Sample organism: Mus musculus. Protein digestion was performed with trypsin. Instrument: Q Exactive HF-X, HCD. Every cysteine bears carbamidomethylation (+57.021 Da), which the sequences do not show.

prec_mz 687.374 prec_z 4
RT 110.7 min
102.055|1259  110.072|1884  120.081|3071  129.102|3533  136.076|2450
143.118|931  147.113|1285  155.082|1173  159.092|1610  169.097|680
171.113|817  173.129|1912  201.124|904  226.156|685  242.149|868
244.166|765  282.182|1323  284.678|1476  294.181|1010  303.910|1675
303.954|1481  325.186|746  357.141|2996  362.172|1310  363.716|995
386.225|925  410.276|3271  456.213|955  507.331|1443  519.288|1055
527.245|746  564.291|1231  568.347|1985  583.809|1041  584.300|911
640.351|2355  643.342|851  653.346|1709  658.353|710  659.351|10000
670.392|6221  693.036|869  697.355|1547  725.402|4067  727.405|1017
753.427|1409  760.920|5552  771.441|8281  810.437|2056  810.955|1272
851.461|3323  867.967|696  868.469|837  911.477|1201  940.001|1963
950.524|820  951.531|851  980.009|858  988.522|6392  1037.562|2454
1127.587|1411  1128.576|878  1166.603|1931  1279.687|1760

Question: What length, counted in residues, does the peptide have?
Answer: 27 residues.

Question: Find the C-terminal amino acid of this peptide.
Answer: K = lysine.

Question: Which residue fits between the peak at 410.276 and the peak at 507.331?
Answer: The two peaks differ by 97.055; this matches proline (P), residue mass 97.053.

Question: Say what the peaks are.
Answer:
147.113: y1
294.181: y2
851.461: y8
950.524: y9
1037.562: y10
519.288: y10^2
1166.603: y11
583.809: y11^2
1279.687: y12
640.351: y12^2
725.402: y14^2
760.920: y15^2
867.967: y17^2
911.477: y18^2
940.001: y19^2
988.522: y20^2
659.351: y20^3
693.036: y21^3
226.156: b2
410.276: b4
507.331: b5
670.392: b6
771.441: b7
386.225: b7^2
1127.587: b11
564.291: b11^2
129.102: y1-H2O
980.009: y20-NH3^2
753.427: b7-H2O
143.118: internal VA-CO
155.082: internal PG
169.097: internal PA
171.113: internal VA
242.149: internal AGI
282.182: internal PAL
357.141: internal PGSD
362.172: internal PYT
456.213: internal PGSDV
527.245: internal PGSDVA
643.342: internal PALPYT
102.055: Imm-E
120.081: Imm-F
136.076: Imm-Y
868.469: y17^2+i
951.531: y9+i

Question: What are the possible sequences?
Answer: KPALPYTPGSDVAGIIESVGDKVSAFK
Chance of being right: 0.99

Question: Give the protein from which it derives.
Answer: Quinone oxidoreductase (Cryz, P47199), residues 62 to 88.

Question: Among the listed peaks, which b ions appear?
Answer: b2, b4, b5, b6, b7 and b11.

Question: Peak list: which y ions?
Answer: y1, y2, y8, y9, y10, y11, y12, y14, y15, y17, y18, y19, y20 and y21.